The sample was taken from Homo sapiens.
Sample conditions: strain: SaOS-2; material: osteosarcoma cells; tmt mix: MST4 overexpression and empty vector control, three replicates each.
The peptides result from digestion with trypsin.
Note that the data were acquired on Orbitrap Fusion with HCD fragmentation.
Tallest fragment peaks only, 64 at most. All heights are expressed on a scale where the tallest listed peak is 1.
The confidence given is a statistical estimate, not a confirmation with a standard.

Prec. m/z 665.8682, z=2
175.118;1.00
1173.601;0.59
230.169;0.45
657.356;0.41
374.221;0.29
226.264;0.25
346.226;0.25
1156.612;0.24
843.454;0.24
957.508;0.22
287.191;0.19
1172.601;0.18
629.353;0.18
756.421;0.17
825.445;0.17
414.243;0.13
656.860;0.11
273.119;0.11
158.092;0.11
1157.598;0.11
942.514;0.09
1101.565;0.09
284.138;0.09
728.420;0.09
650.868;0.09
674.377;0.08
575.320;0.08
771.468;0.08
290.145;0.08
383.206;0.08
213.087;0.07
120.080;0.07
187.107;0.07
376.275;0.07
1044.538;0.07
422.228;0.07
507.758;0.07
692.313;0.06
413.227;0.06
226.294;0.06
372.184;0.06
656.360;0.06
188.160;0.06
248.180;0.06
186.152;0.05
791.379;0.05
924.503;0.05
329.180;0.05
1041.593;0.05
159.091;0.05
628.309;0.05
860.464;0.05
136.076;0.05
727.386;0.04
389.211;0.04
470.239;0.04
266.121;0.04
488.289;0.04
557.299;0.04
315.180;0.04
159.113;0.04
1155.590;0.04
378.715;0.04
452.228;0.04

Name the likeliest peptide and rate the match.
[TMT6plex]-GSPWVSVVDR
P(correct): 99%

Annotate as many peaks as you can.
y1	175.118
tag ion	230.169
b4	657.356
b2	374.221
a2	346.226
b9	1156.612
b6	843.454
y8	957.508
b1	287.191
b5	756.421
b6-H2O	825.445
precursor-H2O++	656.860
y2-NH3	273.119
y1-NH3	158.092
b7	942.514
int(PW)	284.138
y6	674.377
y5	575.320
y2	290.145
int(PWV)	383.206
int(VS)	187.107
y9	1044.538
y7-NH3++	422.228
y3-NH3	372.184
y6-H2O	656.360
b7-H2O	924.503
y6-NH3++	329.180
b8	1041.593
immonium W	159.091
y7	860.464
y3	389.211
int(SPWV)	470.239
y4	488.289
y5-H2O	557.299
int(VS-CO)	159.113

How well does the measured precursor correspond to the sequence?
The error is -1.9 ppm, given a calculated m/z of 665.8695.